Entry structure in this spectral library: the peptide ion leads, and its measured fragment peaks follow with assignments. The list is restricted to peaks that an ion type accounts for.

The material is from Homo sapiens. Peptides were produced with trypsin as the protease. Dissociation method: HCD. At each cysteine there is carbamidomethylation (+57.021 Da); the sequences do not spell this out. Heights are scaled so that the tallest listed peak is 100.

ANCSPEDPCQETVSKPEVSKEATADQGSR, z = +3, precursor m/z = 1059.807
133.043|32 imm. C(cam)
175.119|9 y1
186.087|37 b2
216.134|9 int(SK)
220.075|9 int(CS-CO)
227.103|11 int(PE)
248.071|9 int(CS)
275.082|14 int(NC)
342.130|33 int(PED)
346.118|34 b3
386.150|15 int(PCQ)
429.163|13 int(SPED)
433.151|15 b4
447.230|51 y4
515.193|13 int(PCQE)
531.764|8 y10++
575.281|11 y11++
715.310|9 int(PCQETV)
734.344|10 y7
737.860|33 y14++
801.910|11 y15++
805.380|24 y8
845.428|20 y16++
934.421|33 y9
1062.528|9 y10
1074.033|9 y20++
1149.545|22 y11
1193.568|12 y22-H2O++
1202.574|100 y22++
1248.617|9 y12
1260.087|26 y23++
1364.129|9 y25-H2O++
1373.137|59 y25++
1416.645|19 y26++
1474.709|87 y14
1496.676|12 y27++
1689.848|25 y16
1889.958|9 y18
Probability correct: 99%

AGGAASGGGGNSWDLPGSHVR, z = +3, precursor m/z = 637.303
186.087|21 b3
229.131|13 a4
246.125|5 int(SW-CO)
257.125|14 b4
274.121|9 int(SW)
300.166|6 a5
326.680|16 y6++
328.162|8 b5
383.222|3 y7++
397.183|3 b6-H2O
411.249|7 y3
555.301|12 y5
635.324|3 y6-NH3
652.352|100 y6
748.360|8 y15++
765.438|20 y7
783.357|5 y16-NH3++
791.872|13 y16++
827.396|10 y17++
844.358|6 b12
880.464|28 y8
1066.555|11 y9
1145.470|5 b14
1153.579|8 y10
Probability correct: 99%